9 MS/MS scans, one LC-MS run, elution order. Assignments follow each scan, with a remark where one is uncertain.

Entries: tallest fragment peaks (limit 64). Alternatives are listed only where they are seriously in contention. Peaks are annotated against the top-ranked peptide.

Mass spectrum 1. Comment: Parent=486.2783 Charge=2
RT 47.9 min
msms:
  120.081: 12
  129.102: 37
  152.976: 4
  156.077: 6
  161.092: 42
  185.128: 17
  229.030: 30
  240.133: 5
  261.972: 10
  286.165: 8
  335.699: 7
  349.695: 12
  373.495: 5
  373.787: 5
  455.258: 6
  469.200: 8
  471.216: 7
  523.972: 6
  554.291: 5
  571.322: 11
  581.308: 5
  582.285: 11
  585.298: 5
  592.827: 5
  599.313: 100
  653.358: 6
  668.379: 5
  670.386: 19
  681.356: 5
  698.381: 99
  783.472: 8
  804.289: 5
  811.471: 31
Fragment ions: 161.092 -> y2, 185.128 -> internal IA, 349.695 -> b7++, 469.200 -> b5-NH3, 571.322 -> a6, 581.308 -> b6-H2O, 582.285 -> b6-NH3, 599.313 -> b6, 670.386 -> a7, 681.356 -> b7-NH3, 698.381 -> b7, 783.472 -> a8, 811.471 -> b8
Top hit: KDGANIVIAA (fairly confident)
Modified residues: none
Formula: C42H74N12O14
Precursor mass error: -2.8 ppm
Neutral mass: 970.542 Da
Order not fixed by the main ion series: K1-I6

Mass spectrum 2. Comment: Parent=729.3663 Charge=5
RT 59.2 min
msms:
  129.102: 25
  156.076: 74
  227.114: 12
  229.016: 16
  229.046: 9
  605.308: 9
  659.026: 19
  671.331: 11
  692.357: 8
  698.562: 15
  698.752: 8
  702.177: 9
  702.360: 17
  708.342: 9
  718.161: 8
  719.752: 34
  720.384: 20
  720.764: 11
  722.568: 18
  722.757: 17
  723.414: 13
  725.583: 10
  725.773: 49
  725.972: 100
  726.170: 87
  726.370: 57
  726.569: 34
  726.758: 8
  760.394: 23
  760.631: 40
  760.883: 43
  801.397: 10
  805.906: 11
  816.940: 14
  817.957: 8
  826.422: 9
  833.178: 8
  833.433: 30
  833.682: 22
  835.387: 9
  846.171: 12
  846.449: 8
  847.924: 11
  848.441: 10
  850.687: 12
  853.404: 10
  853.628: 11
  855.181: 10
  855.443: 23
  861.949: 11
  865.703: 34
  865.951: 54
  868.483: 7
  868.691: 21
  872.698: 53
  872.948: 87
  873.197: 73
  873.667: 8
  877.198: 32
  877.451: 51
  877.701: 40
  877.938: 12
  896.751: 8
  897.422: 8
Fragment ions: 156.076 -> y1, 227.114 -> y2, 605.308 -> y5, 725.773 -> precursor-H2O^5, 725.972 -> precursor-NH3^5, 726.170 -> precursor-NH3^5 13C, 726.370 -> precursor-NH3^5 13C2, 726.569 -> precursor-NH3^5 13C3, 816.940 -> b15++, 835.387 -> y16++, 896.751 -> y25+++
Top hit: KGRGLSLSRFSWGAEGQRPGFGYGGRASDYKSAH (tentative)
Neutral mass: 3641.795 Da

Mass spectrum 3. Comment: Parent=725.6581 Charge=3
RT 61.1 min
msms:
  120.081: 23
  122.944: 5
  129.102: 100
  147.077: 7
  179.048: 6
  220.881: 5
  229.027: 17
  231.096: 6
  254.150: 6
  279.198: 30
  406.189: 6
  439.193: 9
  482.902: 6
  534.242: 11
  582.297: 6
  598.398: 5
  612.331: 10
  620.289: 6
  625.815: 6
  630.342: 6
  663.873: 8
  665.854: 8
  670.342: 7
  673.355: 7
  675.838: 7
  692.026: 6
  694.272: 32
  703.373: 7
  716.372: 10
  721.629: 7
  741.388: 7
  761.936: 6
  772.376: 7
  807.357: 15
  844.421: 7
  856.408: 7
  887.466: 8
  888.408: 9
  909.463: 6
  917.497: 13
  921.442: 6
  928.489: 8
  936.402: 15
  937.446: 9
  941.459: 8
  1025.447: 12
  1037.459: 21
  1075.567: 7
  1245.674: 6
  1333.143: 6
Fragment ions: 120.081 -> immonium F, 179.048 -> y1, 406.189 -> y3, 534.242 -> y4, 620.289 -> b12++, 694.272 -> y5, 807.357 -> y6, 936.402 -> y7, 1025.447 -> b10, 1037.459 -> y8
Top hit: KM(ox)TNGFSGADLTEIC(cam)QRAC(cam) (fairly confident)
Modified residues: oxidation on M2, carbamidomethylation on C15 and carbamidomethylation on C19
Formula: C87H143N27O32S3
Precursor mass error: -1.4 ppm
Neutral mass: 2173.952 Da
Order not fixed by the main ion series: K1-D10, R17-A18

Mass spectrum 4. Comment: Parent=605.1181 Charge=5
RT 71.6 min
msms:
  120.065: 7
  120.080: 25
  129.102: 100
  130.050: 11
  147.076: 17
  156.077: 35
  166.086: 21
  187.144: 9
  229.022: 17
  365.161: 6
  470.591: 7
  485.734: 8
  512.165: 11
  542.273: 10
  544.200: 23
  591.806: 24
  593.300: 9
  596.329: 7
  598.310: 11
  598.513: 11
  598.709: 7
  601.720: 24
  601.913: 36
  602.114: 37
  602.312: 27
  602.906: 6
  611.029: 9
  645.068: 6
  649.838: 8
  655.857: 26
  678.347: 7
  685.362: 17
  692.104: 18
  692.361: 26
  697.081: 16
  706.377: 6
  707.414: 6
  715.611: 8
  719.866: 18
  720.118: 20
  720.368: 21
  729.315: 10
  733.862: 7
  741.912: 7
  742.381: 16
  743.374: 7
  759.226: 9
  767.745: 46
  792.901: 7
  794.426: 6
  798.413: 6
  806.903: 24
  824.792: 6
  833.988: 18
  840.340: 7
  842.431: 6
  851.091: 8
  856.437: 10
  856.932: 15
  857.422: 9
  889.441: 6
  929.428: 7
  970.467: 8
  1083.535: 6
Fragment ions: 120.080 -> b2-H2O++, 156.077 -> y1, 365.161 -> y7++, 470.591 -> y13+++, 485.734 -> y9++, 542.273 -> y10++, 544.200 -> y5, 591.806 -> y11++, 593.300 -> b10++, 601.720 -> precursor-NH3^5, 649.838 -> b11++, 655.857 -> y12++, 685.362 -> b12++, 729.315 -> y7, 733.862 -> b13-NH3++, 742.381 -> b13++, 806.903 -> b14++, 840.340 -> y8-NH3, 851.091 -> y23+++, 856.437 -> b15++, 856.932 -> b15++ 13C, 970.467 -> y9, 1083.535 -> y10
Top hit: KQTLENERGELANEVKVLLQGKGDSEH (confident)
Modified residues: none
Formula: C127H213N39O46
Precursor mass error: +0.5 ppm
Neutral mass: 3020.554 Da
Order not fixed by the main ion series: K1-L4, E5-E10, L19-Q20, G21-K22, G23-E26

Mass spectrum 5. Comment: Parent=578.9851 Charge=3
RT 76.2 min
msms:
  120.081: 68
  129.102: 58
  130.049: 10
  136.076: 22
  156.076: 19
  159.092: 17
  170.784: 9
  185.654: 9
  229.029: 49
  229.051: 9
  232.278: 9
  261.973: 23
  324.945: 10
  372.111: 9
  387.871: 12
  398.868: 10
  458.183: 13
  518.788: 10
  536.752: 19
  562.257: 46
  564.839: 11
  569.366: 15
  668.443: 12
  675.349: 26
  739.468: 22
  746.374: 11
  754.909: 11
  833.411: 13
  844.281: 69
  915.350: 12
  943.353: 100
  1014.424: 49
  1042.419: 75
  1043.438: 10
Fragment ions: 136.076 -> immonium Y, 562.257 -> y5, 569.366 -> b5, 668.443 -> b6, 675.349 -> y6, 739.468 -> b7, 746.374 -> y7, 833.411 -> y8
Top hit: KDIVLVAYSALGSQRD (fairly confident)
Modified residues: none
Formula: C76H127N21O25
Precursor mass error: +1.3 ppm
Neutral mass: 1733.933 Da
Order not fixed by the main ion series: K1-L5, G12-D16

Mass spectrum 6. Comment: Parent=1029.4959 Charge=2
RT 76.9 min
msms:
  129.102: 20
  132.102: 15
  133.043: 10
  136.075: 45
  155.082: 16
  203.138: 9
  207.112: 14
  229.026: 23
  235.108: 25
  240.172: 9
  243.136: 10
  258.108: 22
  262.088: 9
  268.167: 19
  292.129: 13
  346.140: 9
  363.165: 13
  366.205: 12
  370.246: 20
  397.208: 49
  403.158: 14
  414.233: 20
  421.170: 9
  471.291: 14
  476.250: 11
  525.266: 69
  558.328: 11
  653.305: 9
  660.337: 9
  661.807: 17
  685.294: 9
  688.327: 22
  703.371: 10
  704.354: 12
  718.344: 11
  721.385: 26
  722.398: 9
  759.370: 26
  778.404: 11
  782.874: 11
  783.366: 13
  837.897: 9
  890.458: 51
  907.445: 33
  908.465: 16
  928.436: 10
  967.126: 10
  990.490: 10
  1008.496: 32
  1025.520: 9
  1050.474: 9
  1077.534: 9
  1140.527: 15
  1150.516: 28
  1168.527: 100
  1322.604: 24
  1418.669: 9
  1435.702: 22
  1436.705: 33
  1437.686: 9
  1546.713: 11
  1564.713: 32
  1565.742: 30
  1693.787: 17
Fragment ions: 132.102 -> y1, 133.043 -> immonium C(cam), 136.075 -> immonium Y, 155.082 -> internal PG, 203.138 -> y2, 207.112 -> internal YA-CO, 235.108 -> internal YA, 258.108 -> internal EQ, 268.167 -> internal PGL, 292.129 -> internal QY, 363.165 -> internal QYA, 366.205 -> y3, 370.246 -> b3, 397.208 -> internal PGLE, 403.158 -> internal EQY-H2O, 421.170 -> internal EQY, 471.291 -> b4, 476.250 -> y4-H2O, 525.266 -> internal PGLEQ, 558.328 -> b5, 653.305 -> b12-NH3++, 661.807 -> b12++, 688.327 -> internal PGLEQY, 703.371 -> b6-H2O, 704.354 -> b6-NH3, 718.344 -> b13++, 721.385 -> b6, 778.404 -> b7, 782.874 -> b14++, 837.897 -> b15-H2O++, 890.458 -> y8, 907.445 -> b8, 928.436 -> b16++, 990.490 -> b9-H2O, 1008.496 -> b9, 1050.474 -> y9, 1140.527 -> a10, 1150.516 -> b10-H2O, 1168.527 -> b10, 1322.604 -> b12, 1418.669 -> b13-NH3, 1435.702 -> b13, 1436.705 -> b13 13C, 1546.713 -> b14-H2O, 1564.713 -> b14
Top hit: KQITSYGETC(cam)PGLEQYAI (confident)
Modified residues: carbamidomethylation on C10
Formula: C90H140N22O31S
Precursor mass error: -0.2 ppm
Neutral mass: 2056.977 Da
Order not fixed by the main ion series: K1-I3, P11-G12

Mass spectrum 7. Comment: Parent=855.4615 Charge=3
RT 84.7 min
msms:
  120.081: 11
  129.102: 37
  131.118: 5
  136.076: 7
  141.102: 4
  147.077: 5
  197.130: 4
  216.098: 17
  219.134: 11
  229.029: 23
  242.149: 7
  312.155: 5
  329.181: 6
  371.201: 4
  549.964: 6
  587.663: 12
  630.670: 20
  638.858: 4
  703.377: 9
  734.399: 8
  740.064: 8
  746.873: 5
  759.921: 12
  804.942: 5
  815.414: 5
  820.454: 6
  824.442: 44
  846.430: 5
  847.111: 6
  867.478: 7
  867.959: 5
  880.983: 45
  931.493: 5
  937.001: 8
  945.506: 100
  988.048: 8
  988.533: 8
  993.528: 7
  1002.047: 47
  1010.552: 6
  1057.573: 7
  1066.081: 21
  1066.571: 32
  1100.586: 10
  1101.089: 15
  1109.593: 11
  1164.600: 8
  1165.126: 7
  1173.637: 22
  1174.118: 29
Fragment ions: 216.098 -> internal QS, 219.134 -> y2, 242.149 -> internal QL, 329.181 -> y3-H2O, 638.858 -> b11++, 703.377 -> b12++, 759.921 -> b13++, 824.442 -> b14++, 846.430 -> y15-H2O++, 880.983 -> b15++, 937.001 -> b16-NH3++, 945.506 -> b16++, 993.528 -> b17-NH3++, 1002.047 -> b17++, 1057.573 -> b18-NH3++, 1066.081 -> b18++, 1100.586 -> b19-H2O++, 1101.089 -> b19-NH3++, 1109.593 -> b19++
Top hit: KEVTQLRHGVQELEIELQSQLS (fairly confident)
Modified residues: none
Formula: C110H186N32O38
Precursor mass error: +0.8 ppm
Neutral mass: 2563.363 Da
Order not fixed by the main ion series: K1-Q11, L21-S22

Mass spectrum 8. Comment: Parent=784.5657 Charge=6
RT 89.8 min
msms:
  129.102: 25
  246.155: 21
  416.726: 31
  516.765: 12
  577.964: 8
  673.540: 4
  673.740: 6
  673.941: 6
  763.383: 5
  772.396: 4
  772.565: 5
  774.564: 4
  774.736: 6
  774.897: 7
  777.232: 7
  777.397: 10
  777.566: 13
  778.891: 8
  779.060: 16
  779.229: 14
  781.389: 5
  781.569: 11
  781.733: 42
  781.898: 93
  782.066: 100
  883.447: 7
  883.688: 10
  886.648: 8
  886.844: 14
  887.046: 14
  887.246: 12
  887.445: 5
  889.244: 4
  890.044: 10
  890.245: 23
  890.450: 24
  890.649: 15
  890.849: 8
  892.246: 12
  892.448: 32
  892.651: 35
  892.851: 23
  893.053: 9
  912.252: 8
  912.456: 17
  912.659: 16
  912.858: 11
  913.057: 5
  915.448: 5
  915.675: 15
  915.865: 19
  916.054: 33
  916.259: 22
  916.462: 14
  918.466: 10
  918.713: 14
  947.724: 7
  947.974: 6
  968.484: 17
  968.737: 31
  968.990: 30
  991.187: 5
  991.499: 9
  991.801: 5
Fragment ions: 246.155 -> y2, 416.726 -> y7++, 516.765 -> y9++, 577.964 -> y15+++, 781.569 -> precursor-H2O^6, 781.733 -> precursor-NH3^6, 781.898 -> precursor-NH3^6 13C, 782.066 -> precursor-NH3^6 13C2, 968.484 -> b17-NH3++, 968.990 -> b17-NH3++ 13C
Top hit: KQALQGEREGLEETLRNLQARYEEEVLSREDAEGRLMEAR (tentative)
Neutral mass: 4701.351 Da

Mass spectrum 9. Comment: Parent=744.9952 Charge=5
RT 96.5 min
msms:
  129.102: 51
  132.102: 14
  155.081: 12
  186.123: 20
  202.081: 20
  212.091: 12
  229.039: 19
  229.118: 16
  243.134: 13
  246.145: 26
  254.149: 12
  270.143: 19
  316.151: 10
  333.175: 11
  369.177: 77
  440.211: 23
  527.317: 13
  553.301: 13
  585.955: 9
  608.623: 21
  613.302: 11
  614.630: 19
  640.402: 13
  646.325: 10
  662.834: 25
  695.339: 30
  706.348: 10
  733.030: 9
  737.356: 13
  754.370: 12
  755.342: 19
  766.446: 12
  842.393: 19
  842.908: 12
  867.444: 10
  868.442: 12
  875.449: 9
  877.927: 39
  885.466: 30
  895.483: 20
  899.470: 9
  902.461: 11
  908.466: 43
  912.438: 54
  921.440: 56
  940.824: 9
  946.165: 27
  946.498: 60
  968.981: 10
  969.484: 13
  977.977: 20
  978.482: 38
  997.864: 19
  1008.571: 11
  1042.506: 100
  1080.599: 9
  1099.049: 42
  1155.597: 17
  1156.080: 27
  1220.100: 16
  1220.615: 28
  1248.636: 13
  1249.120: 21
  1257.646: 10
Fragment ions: 132.102 -> y1, 155.081 -> internal PG, 186.123 -> internal GK, 202.081 -> internal SN, 229.118 -> y2-NH3, 243.134 -> internal LE, 246.145 -> y2, 254.149 -> internal PGV, 316.151 -> y3-NH3, 333.175 -> y3, 369.177 -> internal PGVD, 440.211 -> internal PGVDA, 553.301 -> internal PGVDAL, 613.302 -> b10++, 614.630 -> b18+++, 662.834 -> b11++, 695.339 -> b20+++, 706.348 -> b12++, 733.030 -> b21+++, 867.444 -> y9-H2O, 868.442 -> y9-NH3, 875.449 -> b25+++, 877.927 -> b17++, 885.466 -> y9, 908.466 -> b26+++, 912.438 -> b18-H2O++, 921.440 -> b18++, 946.165 -> b27+++, 946.498 -> b27+++ 13C, 968.981 -> b19-H2O++, 969.484 -> b19-NH3++, 977.977 -> b19++, 978.482 -> b19++ 13C, 1042.506 -> b20++, 1080.599 -> y11-NH3, 1099.049 -> b21++, 1155.597 -> b22++, 1220.100 -> b23++, 1248.636 -> b24++
Top hit: KWNTEDKVSHVSTGGGASLELLEGKVLPGVDALSNI (confident)
Modified residues: none
Formula: C163H266N44O55
Precursor mass error: +0.7 ppm
Neutral mass: 3719.940 Da
Order not fixed by the main ion series: K1-H10, T13-A17, P28-L33

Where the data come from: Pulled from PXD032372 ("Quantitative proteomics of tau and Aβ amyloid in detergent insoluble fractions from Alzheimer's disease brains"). Taxon: Homo sapiens. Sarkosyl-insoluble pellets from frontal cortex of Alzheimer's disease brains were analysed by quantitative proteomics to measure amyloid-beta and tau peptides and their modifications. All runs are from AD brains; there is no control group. Experimental condition: material: frontal cortex; clinical group: Alzheimer's disease. Cleaved with Lys-N. These are HCD spectra acquired on Orbitrap Eclipse.